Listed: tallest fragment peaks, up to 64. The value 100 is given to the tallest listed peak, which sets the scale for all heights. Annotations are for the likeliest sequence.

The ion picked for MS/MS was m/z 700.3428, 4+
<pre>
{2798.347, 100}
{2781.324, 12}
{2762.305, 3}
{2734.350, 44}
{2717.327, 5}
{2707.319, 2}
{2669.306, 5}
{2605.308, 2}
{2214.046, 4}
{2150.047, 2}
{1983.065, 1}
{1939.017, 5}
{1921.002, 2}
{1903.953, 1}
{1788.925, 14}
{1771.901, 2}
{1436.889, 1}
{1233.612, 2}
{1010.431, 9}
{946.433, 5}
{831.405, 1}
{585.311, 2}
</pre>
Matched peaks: 1010.431 y9; 2214.046 y21; 585.311 b5; 1788.925 b17; 1903.953 b18 +D; 831.405 y8-CH4SO; 946.433 y9-CH4SO; 2150.047 y21-CH4SO; 1771.901 b17-NH3; 2798.347 precursor
Likeliest peptide: GRKQDKGGFGFRKGGPDDRGM(ox)GSSRE
Chance of being right: 60%
Neutral mass: 2797.342 Da

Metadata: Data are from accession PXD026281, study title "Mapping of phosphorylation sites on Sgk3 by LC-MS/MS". This sample is of Homo sapiens origin. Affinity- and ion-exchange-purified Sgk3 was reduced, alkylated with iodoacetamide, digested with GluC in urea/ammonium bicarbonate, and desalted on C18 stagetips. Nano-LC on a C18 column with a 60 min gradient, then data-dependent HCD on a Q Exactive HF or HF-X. For digestion, Glu-C was used. Where isotope peaks gave a fragment's charge, it was converted to its singly charged m/z.